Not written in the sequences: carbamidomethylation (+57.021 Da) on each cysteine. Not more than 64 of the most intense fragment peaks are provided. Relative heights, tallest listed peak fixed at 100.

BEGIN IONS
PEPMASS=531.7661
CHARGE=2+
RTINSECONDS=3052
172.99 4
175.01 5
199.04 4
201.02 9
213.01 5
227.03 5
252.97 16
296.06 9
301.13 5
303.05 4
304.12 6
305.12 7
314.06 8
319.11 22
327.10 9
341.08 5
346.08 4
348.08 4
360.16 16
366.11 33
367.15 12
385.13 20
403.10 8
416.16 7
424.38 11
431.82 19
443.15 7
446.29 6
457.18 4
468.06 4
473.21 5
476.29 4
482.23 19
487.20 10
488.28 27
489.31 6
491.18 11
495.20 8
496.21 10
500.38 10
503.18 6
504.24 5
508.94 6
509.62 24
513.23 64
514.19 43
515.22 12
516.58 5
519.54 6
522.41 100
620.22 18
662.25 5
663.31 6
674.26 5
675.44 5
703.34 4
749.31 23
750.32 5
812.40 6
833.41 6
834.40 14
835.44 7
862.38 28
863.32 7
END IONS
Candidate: VTLEEMGGAR (0.99)
Modifications: none
Theoretical neutral mass: 1061.5175 Da
Share of listed intensity explained: 40%
Cleavages seen: 8 of 9
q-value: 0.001
Source protein: Acetyl-CoA carboxylase carboxyltransferase component (HNR31_002150, A0A7V9Z786)
Organism: Thermaerobacillus caldiproteolyticus
Residues the ladder does not order: G8-A9
Peak annotations: {"172.99": "a2+", "175.01": "y1+", "201.02": "b2+", "296.06": "b3-H2O+", "303.05": "y3+", "360.16": "y4+", "366.11": "y7-H2O++", "431.82": "y8++", "443.15": "b4+", "482.23": "y9++", "491.18": "y5+", "522.41": "precursor-H2O++", "620.22": "y6+", "703.34": "b6+", "749.31": "y7+", "750.32": "y7+ 13C", "862.38": "y8+", "863.32": "y8+ 13C"}

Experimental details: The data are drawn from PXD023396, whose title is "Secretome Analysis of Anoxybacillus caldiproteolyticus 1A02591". The biological source of the sample is Thermaerobacillus caldiproteolyticus. Experimental condition: strain: 1A02591; material: culture supernatant (secretome); medium: casein medium (0.3% casein, 0.2% yeast extract, artificial seawater, pH 7.5); time: 12 h growth at 55°C; extract: TCA/acetone precipitated proteins, trypsin digest; genome: JAEILW000000000. Protease: trypsin. MS2 spectra: CID, acquired on LTQ Orbitrap Elite. Fragment m/z values are accurate only to about 0.5.